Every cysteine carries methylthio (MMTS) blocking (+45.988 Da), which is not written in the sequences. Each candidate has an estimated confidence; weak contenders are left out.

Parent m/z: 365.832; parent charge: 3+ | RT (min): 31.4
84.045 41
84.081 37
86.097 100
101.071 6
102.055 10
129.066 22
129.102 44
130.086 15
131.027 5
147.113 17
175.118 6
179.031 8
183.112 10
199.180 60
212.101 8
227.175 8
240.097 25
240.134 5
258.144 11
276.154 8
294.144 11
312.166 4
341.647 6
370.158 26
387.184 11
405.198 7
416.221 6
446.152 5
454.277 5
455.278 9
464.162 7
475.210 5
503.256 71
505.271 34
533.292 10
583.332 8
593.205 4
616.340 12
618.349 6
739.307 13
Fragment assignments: 147.113 (y1+) | 276.154 (y2+) | 405.198 (y3+) | 533.292 (y4+) | 341.647 (y5++) | 739.307 (y6+) | 370.158 (y6++) | 129.102 (y1-H2O+) | 130.086 (y1-NH3+) | 258.144 (y2-H2O+) | 387.184 (y3-H2O+) | 475.210 (y8-NH3++) | 240.097 (b2-H2O+) | 102.055 (a1+) | 464.162 (int GCKE) | 84.045 (imm. E-H2O) | 84.081 (imm. K-NH3) | 101.071 (imm. Q)
Call: EQVGCKEEK
Est. probability: 99%
Mods: only the fixed ones
Calculated monoisotopic mass: 1094.4736 Da
Matched intensity: 42%
Bonds covered: 6 of 8
From protein: Fructose-bisphosphate aldolase (FBA1, P14540)
Protein's organism: Saccharomyces cerevisiae
Neutral mass: 1094.474 Da
Stretches of unproven order: E1-V3

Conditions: Sample source (organism): Saccharomyces cerevisiae. Experimental condition: material: whole cell lysate, affinity pulldown eluate; medium: YPD; time: mid-exponential phase. Proteins were cut into peptides with trypsin. The mass spectrometer was Q Exactive.